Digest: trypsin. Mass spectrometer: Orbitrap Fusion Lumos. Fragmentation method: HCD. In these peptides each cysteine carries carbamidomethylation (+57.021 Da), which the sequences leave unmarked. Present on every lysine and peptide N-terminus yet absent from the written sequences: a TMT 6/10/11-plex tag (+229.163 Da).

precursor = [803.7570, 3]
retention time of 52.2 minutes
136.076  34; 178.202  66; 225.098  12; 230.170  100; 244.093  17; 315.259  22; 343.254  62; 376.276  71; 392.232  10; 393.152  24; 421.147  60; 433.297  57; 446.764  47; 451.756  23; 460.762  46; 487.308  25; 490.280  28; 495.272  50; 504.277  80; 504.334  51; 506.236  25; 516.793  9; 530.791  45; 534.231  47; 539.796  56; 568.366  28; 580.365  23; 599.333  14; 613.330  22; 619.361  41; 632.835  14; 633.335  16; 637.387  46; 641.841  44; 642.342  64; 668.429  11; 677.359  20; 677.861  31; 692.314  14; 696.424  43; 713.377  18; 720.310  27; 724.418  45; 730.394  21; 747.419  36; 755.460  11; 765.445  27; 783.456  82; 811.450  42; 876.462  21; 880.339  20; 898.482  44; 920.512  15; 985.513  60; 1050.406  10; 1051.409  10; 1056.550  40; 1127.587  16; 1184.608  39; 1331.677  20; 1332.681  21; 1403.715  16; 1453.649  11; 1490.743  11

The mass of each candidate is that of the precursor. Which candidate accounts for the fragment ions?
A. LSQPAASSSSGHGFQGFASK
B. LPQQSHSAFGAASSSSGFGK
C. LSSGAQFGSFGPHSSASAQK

Result: B, LPQQSHSAFGAASSSSGFGK.

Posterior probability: 99%
Fragment ions:
internal SH: 225.098
cleaved tag: 230.170
a1+: 315.259
b1+: 343.254
y1+: 376.276
y2+: 433.297
b6-H2O++: 451.756
b6++: 460.762
b7-H2O++: 495.272
b7++: 504.277
b8-H2O++: 530.791
b8++: 539.796
b3+: 568.366
y3+: 580.365
b9++: 613.330
b10-H2O++: 632.835
b10-H2O++ M+1: 633.335
y4+: 637.387
b10++: 641.841
b10++ M+1: 642.342
a4+: 668.429
b11++: 677.359
b11++ M+1: 677.861
b4+: 696.424
y5+: 724.418
a5+: 755.460
b5-H2O+: 765.445
b5+: 783.456
y6+: 811.450
y7+: 898.482
b6+: 920.512
y8+: 985.513
y9+: 1056.550
y10+: 1127.587
y11+: 1184.608
y12+: 1331.677
y12+ M+1: 1332.681